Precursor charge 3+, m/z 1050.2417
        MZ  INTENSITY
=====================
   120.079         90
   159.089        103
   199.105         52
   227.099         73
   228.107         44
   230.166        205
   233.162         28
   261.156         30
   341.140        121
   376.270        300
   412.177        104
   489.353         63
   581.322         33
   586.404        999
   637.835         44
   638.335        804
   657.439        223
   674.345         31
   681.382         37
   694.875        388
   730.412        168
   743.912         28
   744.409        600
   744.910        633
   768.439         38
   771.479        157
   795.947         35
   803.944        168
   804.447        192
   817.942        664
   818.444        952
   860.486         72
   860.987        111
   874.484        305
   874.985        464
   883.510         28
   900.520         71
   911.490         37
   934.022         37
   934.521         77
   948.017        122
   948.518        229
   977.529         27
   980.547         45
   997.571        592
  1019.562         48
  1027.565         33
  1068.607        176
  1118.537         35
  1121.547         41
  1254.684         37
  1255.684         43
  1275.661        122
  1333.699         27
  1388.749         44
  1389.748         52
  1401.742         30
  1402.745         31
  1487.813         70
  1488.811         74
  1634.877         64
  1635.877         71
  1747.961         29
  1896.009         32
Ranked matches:
  [TMT6plex]-ESK[Succinyl]K[TMT6plex]EDLVFIFWAPENAPLK[TMT6plex] (prob. 0.75)
  something unlisted (prob. 0.25)
Measured neutral mass: 3147.703 Da
Explained peaks: y1+ (376.270), y2+ (489.353), y3+ (586.404), y4+ (657.439), y5+ (771.479), y6+ (900.520), y7+ (997.571), y8+ (1068.607), y9+ (1254.684), y10+ (1401.742), b3+ (674.345), b6+ (1275.661), b6++ (638.335), b7+ (1388.749), b7++ (694.875), b8+ (1487.813), b8++ (744.409), b9+ (1634.877), b9++ (817.942), b10+ (1747.961), b10++ (874.484), b11++ (948.017), y7-NH3+ (980.547), PE-CO internal (199.105), PE internal (227.099), FI-CO internal (233.162), FI internal (261.156), PEN internal (341.140), APEN internal (412.177), F immonium (120.079), W immonium (159.089), tag ion (230.166), b8++ M+1 (744.910), b9++ M+1 (818.444), b10++ M+1 (874.985), b11++ M+1 (948.518), y9+ M+1 (1255.684), b7+ M+1 (1389.748), y10+ M+1 (1402.745), b8+ M+1 (1488.811), b9+ M+1 (1635.877)

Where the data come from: Source species: Mus musculus. Sample details: run type: fraction series; material: striatum; mixed conditions: vehicle + L-dopa and sitagliptin + L-dopa; fraction: fraction 09. Enzymatic digestion was performed using trypsin. Acquisition: HCD on Orbitrap Exploris 240.